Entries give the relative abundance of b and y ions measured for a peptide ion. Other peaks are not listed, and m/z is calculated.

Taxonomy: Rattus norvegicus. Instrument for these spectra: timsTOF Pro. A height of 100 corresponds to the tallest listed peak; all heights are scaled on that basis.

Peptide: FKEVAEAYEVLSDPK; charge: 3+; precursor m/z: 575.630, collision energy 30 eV
244.166 58% [y2]; 276.171 64% [b2]; 329.692 100% [y6^2];
469.735 49% [b8^2]; 504.282 43% [b4]; 559.309 91% [y5];
658.377 39% [y6]; 704.361 49% [b6]; 775.398 35% [b7];
787.420 19% [y7]; 938.462 17% [b8]; 950.483 19% [y8];
1067.504 50% [b9]

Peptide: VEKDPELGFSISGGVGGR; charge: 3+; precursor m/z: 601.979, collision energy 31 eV
289.162 61% [y3]; 434.724 63% [b8^2]; 445.252 32% [y5];
472.240 100% [b4]; 497.259 44% [y11^2]; 502.273 50% [y6];
508.258 47% [b9^2]; 551.774 36% [b10^2]; 589.305 91% [y7];
608.316 62% [b11^2]; 651.832 57% [b12^2]; 698.336 28% [b6];
702.389 58% [y8]; 788.410 55% [y16^2]; 789.421 28% [y9];
811.420 37% [b7]; 868.441 34% [b8]; 936.490 50% [y10];
1015.509 24% [b9]; 1102.542 14% [b10]

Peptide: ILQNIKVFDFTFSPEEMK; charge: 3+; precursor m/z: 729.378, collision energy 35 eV
317.149 85% [y5^2]; 355.234 41% [b3]; 407.196 100% [y3];
469.277 82% [b4]; 536.313 43% [b9^2]; 558.258 79% [y9^2];
582.361 54% [b5]; 633.291 72% [y5]; 660.372 74% [b11^2];
689.305 50% [y11^2]; 710.456 33% [b6]; 720.323 47% [y6];
809.524 70% [b7]; 867.392 41% [y7]; 956.593 45% [b8];
968.439 56% [y8]; 1115.508 41% [y9]; 1218.688 16% [b10];
1230.535 36% [y10]; 1377.603 63% [y11]

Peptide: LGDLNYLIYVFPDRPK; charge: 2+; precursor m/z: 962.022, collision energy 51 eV
286.140 30% [b3]; 513.267 42% [b5]; 612.346 100% [y5];
676.330 31% [b6]; 759.415 54% [y6]; 789.414 24% [b7];
858.483 34% [y7]; 902.498 56% [b8]; 1021.547 56% [y8];
1134.631 75% [y9]; 1247.715 24% [y10]

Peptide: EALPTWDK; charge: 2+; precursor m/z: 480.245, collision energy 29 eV
201.087 19% [b2]; 262.140 18% [y2]; 448.219 45% [y3];
549.267 35% [y4]; 646.320 100% [y5]; 759.404 33% [y6];
830.441 9% [y7]

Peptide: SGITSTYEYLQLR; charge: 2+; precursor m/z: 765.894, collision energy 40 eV
258.145 47% [b3]; 359.193 66% [b4]; 416.262 100% [y3];
446.225 31% [b5]; 529.346 49% [y4]; 547.272 38% [b6];
692.409 13% [y5]; 821.452 51% [y6]; 984.515 77% [y7];
1085.563 61% [y8]; 1172.595 64% [y9]; 1273.642 33% [y10];
1386.726 15% [y11]

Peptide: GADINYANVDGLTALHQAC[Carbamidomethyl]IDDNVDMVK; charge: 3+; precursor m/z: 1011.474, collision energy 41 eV
244.093 38% [b3]; 471.220 42% [b5]; 591.317 32% [y5];
634.283 54% [b6]; 705.320 18% [b7]; 705.360 32% [y6];
772.845 44% [y13^2]; 819.363 56% [b8]; 820.387 26% [y7];
864.906 47% [y15^2]; 918.432 19% [b9]; 935.414 41% [y8];
1000.482 40% [y18^2]; 1057.996 58% [y19^2]; 1107.530 38% [y20^2];
1164.532 51% [b22^2]; 1164.552 37% [y21^2]; 1200.070 81% [y22^2];
1281.602 100% [y23^2]; 1338.623 56% [y24^2]; 1443.655 42% [b27^2];
1452.679 36% [y26^2]; 1488.733 23% [b15]

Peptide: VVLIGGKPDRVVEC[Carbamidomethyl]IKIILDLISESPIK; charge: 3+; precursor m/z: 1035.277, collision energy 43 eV
357.250 90% [y3]; 444.282 82% [y4]; 660.356 74% [y6];
879.530 86% [b9]; 882.514 74% [b16^2]; 886.524 74% [y8];
939.056 67% [b17^2]; 1035.631 100% [b10]; 1114.635 95% [y10];
1227.719 44% [y11]; 1330.775 90% [b24^2]

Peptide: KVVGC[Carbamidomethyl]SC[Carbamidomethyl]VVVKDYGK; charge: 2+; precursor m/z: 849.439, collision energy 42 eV
204.134 68% [y2]; 327.239 65% [b3]; 367.198 51% [y3];
482.225 80% [y4]; 610.320 42% [y5]; 709.388 57% [y6];
808.456 100% [y7]; 890.422 51% [b8]; 907.525 81% [y8];
1067.555 50% [y9]; 1088.559 23% [b10]; 1331.681 47% [b12];
1470.708 27% [y13]

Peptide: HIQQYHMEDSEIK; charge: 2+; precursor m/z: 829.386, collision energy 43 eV
251.150 100% [b2]; 260.197 62% [y2]; 507.267 97% [b4];
591.298 75% [y5]; 720.341 32% [y6]; 807.390 50% [b6];
851.382 34% [y7]; 938.430 28% [b7]; 988.440 10% [y8];
1182.500 31% [b9]; 1269.532 17% [b10]; 1279.562 41% [y10];
1407.621 39% [y11]; 1511.658 29% [b12]; 1520.705 64% [y12]

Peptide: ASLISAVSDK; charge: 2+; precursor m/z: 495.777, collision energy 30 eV
272.160 44% [b3]; 349.172 35% [y3]; 385.245 24% [b4];
448.240 32% [y4]; 519.277 25% [y5]; 606.309 100% [y6];
719.393 27% [y7]; 832.477 16% [y8]; 919.509 13% [y9]

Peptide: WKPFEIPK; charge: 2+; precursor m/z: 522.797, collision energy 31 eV
244.166 26% [y2]; 315.182 68% [b2]; 412.234 33% [b3];
486.292 49% [y4]; 633.361 19% [y5]; 730.413 100% [y6];
858.508 20% [y7]; 898.482 15% [b7]